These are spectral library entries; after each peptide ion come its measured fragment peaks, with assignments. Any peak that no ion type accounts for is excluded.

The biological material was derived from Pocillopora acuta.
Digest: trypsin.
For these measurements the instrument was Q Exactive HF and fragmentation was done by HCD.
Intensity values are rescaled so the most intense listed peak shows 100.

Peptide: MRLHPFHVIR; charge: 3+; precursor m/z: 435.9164
1. (104.053 8) imm M
2. (110.072 100) imm H
3. (120.081 60) imm F
4. (175.119 54) y(1)
5. (201.123 14) b(3)++
6. (262.669 23) y(4)++
7. (288.147 9) b(2)
8. (288.203 18) y(2)
9. (336.201 9) y(5)++
10. (384.730 22) y(6)++
11. (387.271 29) y(3)
12. (510.296 21) a(4)
13. (521.273 13) b(4)-NH3
14. (524.331 52) y(4)
15. (538.293 59) b(4)
16. (671.397 24) y(5)
17. (754.421 10) a(6)
18. (768.445 16) y(6)
19. (782.415 11) b(6)
Estimated confidence: very strong